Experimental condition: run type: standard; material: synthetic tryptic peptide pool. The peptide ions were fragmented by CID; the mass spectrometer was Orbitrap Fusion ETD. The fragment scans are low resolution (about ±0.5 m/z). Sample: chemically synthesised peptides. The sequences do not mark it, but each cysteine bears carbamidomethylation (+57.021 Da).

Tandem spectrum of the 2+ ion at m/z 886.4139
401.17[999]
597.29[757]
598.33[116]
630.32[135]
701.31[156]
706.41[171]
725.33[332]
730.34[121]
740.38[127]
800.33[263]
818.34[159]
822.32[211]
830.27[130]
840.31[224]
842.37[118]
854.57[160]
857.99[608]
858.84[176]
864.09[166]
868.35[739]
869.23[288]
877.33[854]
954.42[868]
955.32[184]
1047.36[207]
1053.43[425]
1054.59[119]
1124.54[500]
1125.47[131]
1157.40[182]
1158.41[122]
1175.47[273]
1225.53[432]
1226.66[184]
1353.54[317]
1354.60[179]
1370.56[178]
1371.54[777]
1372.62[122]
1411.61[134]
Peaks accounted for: {"y3": 401.17, "y5": 597.29, "y6": 725.33, "y7": 840.31, "y8": 954.42, "y9": 1053.43, "y10": 1124.54, "y11": 1225.53, "y12": 1411.61, "y12++": 706.41, "y15++": 857.99, "b8": 818.34, "b10": 1047.36, "b11": 1175.47, "b13": 1371.54, "y7-H2O": 822.32, "b6-H2O": 630.32, "b7-H2O": 701.31, "b8-H2O": 800.33, "b11-H2O": 1157.40, "b13-H2O": 1353.54, "precursor-H2O++": 877.33, "y5 13C": 598.33, "y8 13C": 955.32, "y9 13C": 1054.59, "y10 13C": 1125.47, "y11 13C": 1226.66, "b13-H2O 13C": 1354.60, "b13 13C": 1372.62}
First choice: GSN[Deamidated]TWTAVNDQPVPER (0.95)
Modified residues: deamidation on N3 | Formula: C75H114N22O28 | Precursor error: -2.3 ppm | Matched intensity: 81% | Cleavages seen: 10 of 15 | Precursor neutral mass: 1770.813 Da | Order not fixed by the main ion series: S2-T4, P12-V13, P14-R16